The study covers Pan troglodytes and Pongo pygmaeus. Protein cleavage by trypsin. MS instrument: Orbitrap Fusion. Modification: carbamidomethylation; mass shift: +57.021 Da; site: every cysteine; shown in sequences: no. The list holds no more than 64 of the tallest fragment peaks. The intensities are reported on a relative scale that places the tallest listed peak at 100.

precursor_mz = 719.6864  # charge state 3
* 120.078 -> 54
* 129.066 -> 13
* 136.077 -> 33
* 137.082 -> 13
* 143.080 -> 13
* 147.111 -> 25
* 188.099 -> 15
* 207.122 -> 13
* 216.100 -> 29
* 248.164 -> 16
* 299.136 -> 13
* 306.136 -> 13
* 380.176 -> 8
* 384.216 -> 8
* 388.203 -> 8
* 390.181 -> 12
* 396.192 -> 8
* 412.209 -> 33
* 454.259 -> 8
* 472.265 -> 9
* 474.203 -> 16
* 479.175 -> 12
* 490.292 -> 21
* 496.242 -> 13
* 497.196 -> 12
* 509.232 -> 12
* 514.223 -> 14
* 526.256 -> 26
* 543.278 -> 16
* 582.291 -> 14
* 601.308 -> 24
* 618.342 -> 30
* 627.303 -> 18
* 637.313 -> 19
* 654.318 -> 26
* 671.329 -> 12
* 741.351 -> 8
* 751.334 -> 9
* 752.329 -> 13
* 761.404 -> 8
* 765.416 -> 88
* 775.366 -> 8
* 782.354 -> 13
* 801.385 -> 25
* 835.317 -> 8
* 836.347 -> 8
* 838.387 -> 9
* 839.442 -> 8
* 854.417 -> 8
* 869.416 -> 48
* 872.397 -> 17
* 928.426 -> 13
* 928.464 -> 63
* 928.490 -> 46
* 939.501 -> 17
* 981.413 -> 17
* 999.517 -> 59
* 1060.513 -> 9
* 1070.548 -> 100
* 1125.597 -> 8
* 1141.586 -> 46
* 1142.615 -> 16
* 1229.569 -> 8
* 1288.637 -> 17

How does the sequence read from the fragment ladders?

Given a precursor m/z of 719.6864 and a charge of 3+, the neutral mass equals 2156.037 Da.

y ladder as read from the C-terminus, with water plus a proton (19.018) as the base:
y1 147.111: +128.093 = K
y2 248.164: +101.053 = T
y4 490.292: +242.128 = a gap consistent with E + L/I, or K + N
y5 618.342: +128.050 = Q
y6 765.416: +147.074 = F
y7 928.490: +163.074 = Y
y8 999.517: +71.027 = A
y9 1070.548: +71.031 = A
y10 1141.586: +71.038 = A
y11 1288.637: +147.051 = F
Whole peptide (MH+) minus the last y ion: 868.41 = an unread stretch

b ladder from the N-terminus, baseline proton = 1.007:
b2 216.100: +215.093 = a gap consistent with N + T, or Q + S
b(n) 514.223: +298.123 = an unread stretch
b(n) 627.303: +113.080 = L/I
b(n) 741.351: +114.048 = N
b(n) 869.416: +128.065 = Q

From these steps alone: [gap 215.093][gap 298.123]LNQFAAAYFQ[gap 242.128]TK. L stands for leucine or isoleucine, which have the same mass.

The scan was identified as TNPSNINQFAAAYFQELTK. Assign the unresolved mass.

- TN: calculated 215.091, observed 215.093
- PSN: calculated 298.128, observed 298.123
- EL: calculated 242.127, observed 242.128
Calculated mass 2156.054 Da; observed 2156.037 Da.

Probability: 99%
Peak identities:
y1 +K 147.111
y2 +T 248.164
y4 +EL 490.292
y5 +Q 618.342
y6 +F 765.416
y7 +Y 928.490
y8 +A 999.517
y9 +A 1070.548
y10 +A 1141.586
y11 +F 1288.637
b2 +TN 216.100
b5 +PSN 514.223
b6 +I 627.303
b7 +N 741.351
b8 +Q 869.416
b12 1229.569
y5-17 601.308
b5-17 497.196
internal-AA 143.080
internal-NPS 299.136
internal-PSNINQ 654.318
immonium F 120.078
immonium Y 136.077